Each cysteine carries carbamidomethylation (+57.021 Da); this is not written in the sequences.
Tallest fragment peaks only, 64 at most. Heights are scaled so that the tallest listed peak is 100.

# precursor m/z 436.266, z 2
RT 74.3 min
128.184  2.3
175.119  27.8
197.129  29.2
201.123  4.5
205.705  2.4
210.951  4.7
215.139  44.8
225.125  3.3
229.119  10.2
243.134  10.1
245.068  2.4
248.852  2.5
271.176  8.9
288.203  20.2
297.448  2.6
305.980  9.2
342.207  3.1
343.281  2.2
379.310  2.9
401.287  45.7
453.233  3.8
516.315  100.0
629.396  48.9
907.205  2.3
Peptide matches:
1. ELIDILR (98%)
Formula: C39H70N10O12; Calculated monoisotopic mass: 870.5175 Da; Bonds covered: 5 of 6; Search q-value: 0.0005; Precursor neutral mass: 870.517 Da
Fragment matches:
128.184  2.3 <?>
175.119  27.8 <y1>
197.129  29.2 <?>
201.123  4.5 <internal ID-CO>
205.705  2.4 <?>
210.951  4.7 <?>
215.139  44.8 <a2>
225.125  3.3 <b2-H2O>
229.119  10.2 <internal ID>
243.134  10.1 <b2>
245.068  2.4 <?>
248.852  2.5 <?>
271.176  8.9 <y2-NH3>
288.203  20.2 <y2>
297.448  2.6 <?>
305.980  9.2 <?>
342.207  3.1 <?>
343.281  2.2 <?>
379.310  2.9 <?>
401.287  45.7 <y3>
453.233  3.8 <b4-H2O>
516.315  100.0 <y4>
629.396  48.9 <y5>
907.205  2.3 <?>

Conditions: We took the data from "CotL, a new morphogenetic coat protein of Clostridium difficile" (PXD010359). organism=Clostridioides difficile 630. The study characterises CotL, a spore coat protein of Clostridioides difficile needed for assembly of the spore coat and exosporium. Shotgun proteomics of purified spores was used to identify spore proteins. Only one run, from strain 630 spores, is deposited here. The sample: strain: 630; material: spores; extract: total spore proteins, urea 8 M. Digested with trypsin. Spectra were recorded on Q Exactive HF using HCD fragmentation.